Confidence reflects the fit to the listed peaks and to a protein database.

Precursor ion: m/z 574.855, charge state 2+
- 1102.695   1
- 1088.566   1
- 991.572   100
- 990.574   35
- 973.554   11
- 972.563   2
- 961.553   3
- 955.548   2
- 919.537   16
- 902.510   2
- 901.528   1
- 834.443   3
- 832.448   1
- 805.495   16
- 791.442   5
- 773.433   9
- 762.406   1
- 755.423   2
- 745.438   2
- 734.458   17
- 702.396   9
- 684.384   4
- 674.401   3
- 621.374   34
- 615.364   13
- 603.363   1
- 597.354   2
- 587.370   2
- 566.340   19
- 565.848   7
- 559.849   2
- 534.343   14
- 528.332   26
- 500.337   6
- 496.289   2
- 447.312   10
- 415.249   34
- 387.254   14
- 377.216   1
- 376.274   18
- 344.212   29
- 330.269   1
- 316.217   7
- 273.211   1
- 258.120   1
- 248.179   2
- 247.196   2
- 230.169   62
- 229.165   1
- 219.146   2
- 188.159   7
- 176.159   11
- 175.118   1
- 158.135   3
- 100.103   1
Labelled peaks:
y1 +K[+229.1629] 376.274
y2 +A 447.312
y3 +S 534.343
y4 +S 621.374
y5 +L 734.458
y6 +A 805.495
b1 +[+229.1629]-N 344.212
b2 +A 415.249
b3 +L 528.332
b4 +S 615.364
b5 +S 702.396
b6 +A 773.433
y4-H2O 603.363
b4-H2O 597.354
b5-H2O 684.384
b6-H2O 755.423
a1 316.217
a2 387.254
a3 500.337
a4 587.370
a5 674.401
a6 745.438
precursor-H2O++ 565.848
precursor-NH3++ 566.340
cleaved tag 230.169
Possible sequences:
- [+229.1629]-NALSSAK[+229.1629] - almost certain, 99%
Formula: C44[13C]8H91N11[15N]2O15
Matched intensity: 62%
Bond coverage: 6 of 6
Organism: Nematostella vectensis
Neutral mass: 1147.695 Da

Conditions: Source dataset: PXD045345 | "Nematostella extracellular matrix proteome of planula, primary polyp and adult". The sample comes from Nematostella vectensis. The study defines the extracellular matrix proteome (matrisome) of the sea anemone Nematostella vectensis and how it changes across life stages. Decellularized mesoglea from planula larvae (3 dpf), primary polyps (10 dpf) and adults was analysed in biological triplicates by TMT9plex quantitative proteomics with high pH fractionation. The sample: material: decellularized mesoglea (extracellular matrix). Digest: trypsin. The measurements were made on Q Exactive.